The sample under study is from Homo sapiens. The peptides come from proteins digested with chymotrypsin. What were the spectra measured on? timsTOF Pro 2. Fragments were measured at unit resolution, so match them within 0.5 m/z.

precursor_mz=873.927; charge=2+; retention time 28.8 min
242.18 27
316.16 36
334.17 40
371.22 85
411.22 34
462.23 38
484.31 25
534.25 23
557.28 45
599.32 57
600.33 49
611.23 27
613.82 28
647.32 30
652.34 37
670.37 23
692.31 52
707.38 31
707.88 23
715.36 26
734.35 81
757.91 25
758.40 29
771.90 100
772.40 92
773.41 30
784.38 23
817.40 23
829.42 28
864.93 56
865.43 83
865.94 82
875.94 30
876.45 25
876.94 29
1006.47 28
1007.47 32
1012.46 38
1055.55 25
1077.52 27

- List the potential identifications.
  {"LQELDAASKVTEQEW": 0.99}

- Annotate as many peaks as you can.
  242.18 b2; 334.17 y2; 371.22 b3; 462.23 y3; 484.31 b4; 599.32 b5; 652.34 b6-H2O; 670.37 b6; 692.31 y5; 707.38 b13^2; 771.90 b14^2; 817.40 y14^2; 864.93 precursor-H2O^2; 1006.47 y8; 1055.55 b10; 1077.52 y9